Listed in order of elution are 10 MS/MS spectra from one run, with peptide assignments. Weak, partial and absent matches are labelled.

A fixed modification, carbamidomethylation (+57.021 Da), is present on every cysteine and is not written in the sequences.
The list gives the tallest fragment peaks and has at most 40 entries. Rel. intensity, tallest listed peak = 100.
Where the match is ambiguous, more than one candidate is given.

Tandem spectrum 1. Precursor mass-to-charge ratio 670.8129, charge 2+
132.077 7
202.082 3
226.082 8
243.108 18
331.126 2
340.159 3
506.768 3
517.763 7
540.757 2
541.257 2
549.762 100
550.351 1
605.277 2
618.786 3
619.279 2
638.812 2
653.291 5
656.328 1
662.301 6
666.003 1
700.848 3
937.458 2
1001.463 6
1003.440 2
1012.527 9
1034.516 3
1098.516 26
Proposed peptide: NQPPTM[+15.9949]GMGHVR (confidence 85%); or something unlisted (confidence 15%)
Mods: oxidation on M6
Molecular formula: C54H89N19O17S2
Residues the ladder does not order: N1-Q2, P4-M6, G7-R12
Fragment assignments: 656.33 y6, 1001.46 y9, 1098.52 y10, 549.76 y10++, 243.11 b2, 340.16 b3, 1034.52 y10-CH4SO, 517.76 y10-CH4SO++, 540.76 y10-H2O++, 605.28 y11-NH3++, 226.08 b2-NH3, 1003.44 b10-CH4SO, 638.81 precursor-CH4SO++, 662.30 precursor-NH3++, 541.26 y10-H2O++ 13C

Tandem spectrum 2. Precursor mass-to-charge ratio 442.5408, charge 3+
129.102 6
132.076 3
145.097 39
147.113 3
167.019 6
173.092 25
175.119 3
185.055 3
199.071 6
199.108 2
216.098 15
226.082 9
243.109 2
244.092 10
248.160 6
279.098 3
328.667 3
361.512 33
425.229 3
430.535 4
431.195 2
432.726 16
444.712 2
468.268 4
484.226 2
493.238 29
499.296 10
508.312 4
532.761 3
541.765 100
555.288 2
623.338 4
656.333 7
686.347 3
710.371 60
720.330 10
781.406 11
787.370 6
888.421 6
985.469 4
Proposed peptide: N[+0.9840]QPPTMGMGHVR (confidence 55%); or NQ[+0.9840]PPTMGMGHVR (confidence 40%)
Same sequence; the site is what is uncertain.
Fragment assignments (first sequence): 175.12 y1, 468.27 y4, 656.33 y6, 328.67 y6++, 787.37 y7, 888.42 y8, 444.71 y8++, 985.47 y9, 493.24 y9++, 541.77 y10++, 361.51 y10+++, 244.09 b2, 532.76 y10-H2O++, 226.08 b2-H2O, 216.10 a2, 199.11 int PT

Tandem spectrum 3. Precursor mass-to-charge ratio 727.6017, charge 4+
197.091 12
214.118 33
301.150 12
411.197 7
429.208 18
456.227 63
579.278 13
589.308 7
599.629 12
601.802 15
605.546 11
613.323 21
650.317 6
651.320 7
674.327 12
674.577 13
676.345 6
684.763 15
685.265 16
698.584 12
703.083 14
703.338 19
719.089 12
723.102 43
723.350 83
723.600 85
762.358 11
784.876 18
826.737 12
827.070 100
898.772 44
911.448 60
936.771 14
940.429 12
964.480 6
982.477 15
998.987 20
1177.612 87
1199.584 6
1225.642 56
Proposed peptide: VNSQPVN[+0.9840]EKDSNDKNAALAPTSWHQR (confidence 45%); or VNSQPVNEKDSN[+0.9840]DKNAALAPTSWHQR (confidence 40%); or VNSQPVNEKDSNDKN[+0.9840]AALAPTSWHQR (confidence 5%)
Same sequence; the site is what is uncertain.
Fragment assignments (first sequence): 911.45 y7, 456.23 y7++, 982.48 y8, 676.35 y12++, 723.35 y19+++, 827.07 y22+++, 898.77 y24+++, 674.33 y24++++, 936.77 y25+++, 214.12 b2, 301.15 b3, 429.21 b4, 998.99 b19++, 964.48 y8-H2O, 197.09 b2-NH3, 411.20 b4-H2O, 723.10 precursor-H2O++++, 674.58 y24++++ 13C

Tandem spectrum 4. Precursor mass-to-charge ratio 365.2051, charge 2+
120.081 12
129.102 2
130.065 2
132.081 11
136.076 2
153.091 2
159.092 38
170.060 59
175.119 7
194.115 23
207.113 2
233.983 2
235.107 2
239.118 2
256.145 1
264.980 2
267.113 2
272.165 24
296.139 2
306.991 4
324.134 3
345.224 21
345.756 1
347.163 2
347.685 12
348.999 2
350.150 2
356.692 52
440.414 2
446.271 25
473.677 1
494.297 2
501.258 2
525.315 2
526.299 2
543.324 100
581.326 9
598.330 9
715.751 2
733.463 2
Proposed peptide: WPTAVR (confidence 95%)
Mods: none
Molecular formula: C34H52N10O8
Residues the ladder does not order: A4-V5
Fragment assignments: 175.12 y1, 345.22 y3, 446.27 y4, 543.32 y5, 272.17 y5++, 525.32 y5-H2O, 526.30 y5-NH3, 256.15 a2, 356.69 precursor-NH3++, 159.09 W immonium

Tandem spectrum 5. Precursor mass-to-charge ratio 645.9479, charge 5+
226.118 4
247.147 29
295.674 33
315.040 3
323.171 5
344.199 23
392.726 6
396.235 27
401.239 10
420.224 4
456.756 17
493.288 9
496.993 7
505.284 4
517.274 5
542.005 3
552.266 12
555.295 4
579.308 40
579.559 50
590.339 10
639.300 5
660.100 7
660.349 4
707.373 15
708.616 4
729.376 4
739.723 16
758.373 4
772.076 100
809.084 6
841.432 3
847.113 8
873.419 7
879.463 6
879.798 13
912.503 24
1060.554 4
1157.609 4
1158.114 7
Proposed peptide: RAPAPPPPQPPPPSPLIPNRTEDKEENRK (confidence 90%)
Mods: none
Molecular formula: C142H229N43O43
Residues the ladder does not order: R1-A4, P12-I17, P18-K29
Fragment assignments: 758.37 y12++, 1060.55 y18++, 707.37 y18+++, 739.72 y19+++, 1157.61 y20++, 772.08 y20+++, 847.11 y22+++, 879.46 y23+++, 396.24 b4, 493.29 b5, 247.15 b5++, 590.34 b6, 295.67 b6++, 344.20 b7++, 392.73 b8++, 912.50 b9, 456.76 b9++, 505.28 b10++, 226.12 int PQ, 323.17 int PPQ, 420.22 int PPPQ, 517.27 int PPPPQ, 879.80 y23+++ 13C, 1158.11 y20++ 13C

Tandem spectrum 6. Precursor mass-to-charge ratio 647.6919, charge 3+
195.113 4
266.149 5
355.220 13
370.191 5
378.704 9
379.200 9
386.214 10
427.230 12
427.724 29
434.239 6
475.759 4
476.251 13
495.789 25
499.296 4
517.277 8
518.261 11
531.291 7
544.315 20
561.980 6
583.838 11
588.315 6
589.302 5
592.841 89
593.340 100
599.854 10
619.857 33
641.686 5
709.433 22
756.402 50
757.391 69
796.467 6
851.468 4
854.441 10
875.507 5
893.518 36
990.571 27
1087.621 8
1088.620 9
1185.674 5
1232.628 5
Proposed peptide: APAPPPPQ[+0.9840]PPPPSPLIPNR (confidence 90%); or APAPPPPQPPPPSPLIPNR isolated at M+1 (confidence 5%)
A deamidated peptide is hard to tell from a heavier isotope of the unmodified one.
Mods: deamidation on Q8
Molecular formula: C91H141N23O24
Residues the ladder does not order: A1-A3, P7-Q8, P14-L15, P17-R19
Fragment assignments (first sequence): 386.21 y3, 499.30 y4, 709.43 y6, 355.22 y6++, 796.47 y7, 893.52 y8, 990.57 y9, 495.79 y9++, 1087.62 y10, 544.32 y10++, 592.84 y11++, 851.47 y16++, 434.24 b5, 531.29 b6, 757.39 b8, 854.44 b9, 1232.63 b13, 875.51 y8-H2O, 583.84 y11-H2O++, 641.69 precursor-H2O+++, 195.11 int PP, 266.15 int PAP, 476.25 int PPPPS, 518.26 int PPPPQ[+0.9840], 593.34 y11++ 13C, 1088.62 y10 13C

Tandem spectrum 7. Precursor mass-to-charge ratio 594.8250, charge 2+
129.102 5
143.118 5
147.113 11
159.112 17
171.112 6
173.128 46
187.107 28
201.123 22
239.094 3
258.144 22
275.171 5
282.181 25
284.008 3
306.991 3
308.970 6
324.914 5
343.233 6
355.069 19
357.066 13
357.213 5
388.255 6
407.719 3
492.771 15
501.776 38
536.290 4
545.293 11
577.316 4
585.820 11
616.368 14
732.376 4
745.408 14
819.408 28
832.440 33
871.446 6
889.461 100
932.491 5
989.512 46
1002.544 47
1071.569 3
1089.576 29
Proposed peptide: VSLGSQ[+0.9840]IDLQK (confidence 99%)
Mods: deamidation on Q6
Molecular formula: C51H89N13O19
Residues the ladder does not order: I7-D8
Fragment assignments: 147.11 y1, 275.17 y2, 388.26 y3, 616.37 y5, 745.41 y6, 832.44 y7, 889.46 y8, 1002.54 y9, 501.78 y9++, 1089.58 y10, 545.29 y10++, 187.11 b2, 357.21 b4, 129.10 y1-H2O, 258.14 y2-NH3, 407.72 y7-H2O++, 871.45 y8-H2O, 492.77 y9-H2O++, 1071.57 y10-H2O, 536.29 y10-H2O++, 282.18 b3-H2O, 159.11 a2, 585.82 precursor-H2O++, 143.12 int LG-CO, 171.11 int LG, 173.13 int SL-CO, 201.12 int SL

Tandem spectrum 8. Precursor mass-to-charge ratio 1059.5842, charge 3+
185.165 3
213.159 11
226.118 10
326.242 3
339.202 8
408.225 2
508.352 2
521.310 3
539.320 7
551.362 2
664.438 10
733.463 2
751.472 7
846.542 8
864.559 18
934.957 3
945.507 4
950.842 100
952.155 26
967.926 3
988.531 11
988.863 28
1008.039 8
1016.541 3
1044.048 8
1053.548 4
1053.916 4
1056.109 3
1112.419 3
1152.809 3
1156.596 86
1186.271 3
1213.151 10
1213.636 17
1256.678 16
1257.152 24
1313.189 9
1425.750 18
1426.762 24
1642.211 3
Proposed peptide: VLLPQLSLPQGPEQVLTSSVHSFLSTELR isolated at M+1 (confidence 90%)
Mods: none
Molecular formula: C143H235N37O44
Residues the ladder does not order: V1-L2, P4-Q5, P9-Q10, G11-R29
Fragment assignments: 1044.05 y19++, 1156.60 y21++, 1213.15 y22++, 1256.68 y23++, 1313.19 y24++, 1425.75 y26++, 950.84 y26+++, 988.53 y27+++, 213.16 b2, 326.24 b3, 551.36 b5, 664.44 b6, 751.47 b7, 864.56 b8, 733.46 b7-H2O, 846.54 b8-H2O, 185.17 a2, 226.12 int PQ, 339.20 int LPQ, 539.32 int PQLSL, 988.86 y27+++ 13C

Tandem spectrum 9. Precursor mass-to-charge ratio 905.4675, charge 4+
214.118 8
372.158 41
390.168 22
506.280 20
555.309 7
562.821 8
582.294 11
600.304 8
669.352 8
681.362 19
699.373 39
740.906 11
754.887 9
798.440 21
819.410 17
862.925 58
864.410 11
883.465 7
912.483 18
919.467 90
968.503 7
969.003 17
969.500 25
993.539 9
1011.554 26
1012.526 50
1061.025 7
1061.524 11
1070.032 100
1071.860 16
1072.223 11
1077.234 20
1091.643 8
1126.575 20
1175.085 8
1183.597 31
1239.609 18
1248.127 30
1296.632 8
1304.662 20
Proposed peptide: ELM[+15.9949]PLVVNVLENLDSVLSENQEHEVELELLR (confidence 99%)
Mods: oxidation on M3
Molecular formula: C157H260N40O55S
Residues the ladder does not order: E1-M3, P4-L5, N20-R31
Fragment assignments: 754.89 y12++, 819.41 y13++, 862.93 y14++, 919.47 y15++, 969.00 y16++, 1012.53 y17++, 1070.03 y18++, 1126.58 y19++, 1183.60 y20++, 1248.13 y21++, 1304.66 y22++, 1077.23 y28+++, 390.17 b3, 600.30 b5, 699.37 b6, 798.44 b7, 912.48 b8, 1011.55 b9, 1061.03 y18-H2O++, 1061.52 y18-NH3++, 1175.09 y20-NH3++, 1239.61 y21-NH3++, 372.16 b3-H2O, 582.29 b5-H2O, 681.36 b6-H2O, 993.54 b9-H2O, 214.12 int VN, 969.50 y16++ 13C

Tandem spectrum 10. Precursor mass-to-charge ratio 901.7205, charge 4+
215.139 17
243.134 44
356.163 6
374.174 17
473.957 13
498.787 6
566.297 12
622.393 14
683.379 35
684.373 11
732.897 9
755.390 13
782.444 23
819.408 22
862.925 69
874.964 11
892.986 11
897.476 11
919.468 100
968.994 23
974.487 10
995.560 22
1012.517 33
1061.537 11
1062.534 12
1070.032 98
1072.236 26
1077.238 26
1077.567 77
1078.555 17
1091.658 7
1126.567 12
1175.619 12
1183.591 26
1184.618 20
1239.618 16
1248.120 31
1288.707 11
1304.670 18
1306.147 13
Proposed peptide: ELMPLVVNVLENLDSVLSENQEHEVELELLR isolated at M+1 (confidence 90%)
Mods: none
Molecular formula: C157H260N40O54S
Residues the ladder does not order: E1-L2, P4-V6, N8-V9, E19-R31
Fragment assignments: 819.41 y13++, 862.93 y14++, 919.47 y15++, 968.99 y16++, 1012.52 y17++, 1070.03 y18++, 1126.57 y19++, 1183.59 y20++, 1248.12 y21++, 1304.67 y22++, 1077.24 y28+++, 243.13 b2, 374.17 b3, 683.38 b6, 782.44 b7, 995.56 b9, 356.16 b3-H2O, 566.30 b5-H2O, 215.14 a2, 622.39 int PLVVNV, 1077.57 y28+++ 13C

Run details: Source organism: Homo sapiens. Cleaved with trypsin. Peptide fragmentation: HCD.